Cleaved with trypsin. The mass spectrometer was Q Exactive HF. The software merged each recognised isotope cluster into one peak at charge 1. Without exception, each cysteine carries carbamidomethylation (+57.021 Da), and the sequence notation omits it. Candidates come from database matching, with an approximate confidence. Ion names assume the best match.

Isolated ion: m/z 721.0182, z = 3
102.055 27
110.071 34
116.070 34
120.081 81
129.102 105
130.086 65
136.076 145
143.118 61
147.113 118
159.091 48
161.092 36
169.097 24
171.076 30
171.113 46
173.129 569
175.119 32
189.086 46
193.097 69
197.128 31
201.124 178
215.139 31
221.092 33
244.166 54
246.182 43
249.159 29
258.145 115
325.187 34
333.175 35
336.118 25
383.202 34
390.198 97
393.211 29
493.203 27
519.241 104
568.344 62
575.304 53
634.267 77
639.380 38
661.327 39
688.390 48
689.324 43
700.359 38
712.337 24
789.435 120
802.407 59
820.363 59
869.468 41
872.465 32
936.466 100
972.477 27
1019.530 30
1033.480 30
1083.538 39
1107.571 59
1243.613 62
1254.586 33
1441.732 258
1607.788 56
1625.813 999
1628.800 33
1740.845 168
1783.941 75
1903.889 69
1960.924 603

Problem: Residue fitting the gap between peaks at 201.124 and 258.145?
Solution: The gap comes to 57.021. The residue that fits is glycine (G), residue mass 57.021.

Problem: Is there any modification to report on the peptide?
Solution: No.

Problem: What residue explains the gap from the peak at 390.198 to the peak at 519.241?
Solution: Delta = 129.043; match: glutamate (E) (residue mass 129.043).

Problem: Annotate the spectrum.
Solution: {"imm. E": 102.055, "y1-H2O": 129.102, "y1-NH3": 130.086, "imm. Y": 136.076, "int LG-CO": 143.118, "y1": 147.113, "int LG": 171.113, "a2": 173.129, "int GY-CO": 193.097, "b2": 201.124, "int GY": 221.092, "b3": 258.145, "int PLGG": 325.187, "y3": 333.175, "int GYD": 336.118, "int PER": 383.202, "y4": 390.198, "y5": 519.241, "y6": 634.267, "y14++": 700.359, "y8": 820.363, "y11": 1033.480, "y13": 1243.613, "y16-H2O": 1607.788, "y16": 1625.813, "y17": 1740.845, "y18": 1903.889, "y19": 1960.924}

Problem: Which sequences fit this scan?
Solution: SLGYDPERPLGGVSVDEGGEK, 99%

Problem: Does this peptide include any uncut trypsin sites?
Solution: The peptide contains none.

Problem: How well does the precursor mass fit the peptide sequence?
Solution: Using the theoretical m/z of 721.0184, one obtains an error of -0.3 ppm.

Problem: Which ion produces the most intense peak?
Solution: It is y16 at m/z 1625.813: the last 16 residues (PERPLGGVSVDEGGEK), charge 1+.

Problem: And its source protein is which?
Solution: Tr-type G domain-containing protein (SMACR_07872, A0A8S8ZCQ3), residues 619 to 639.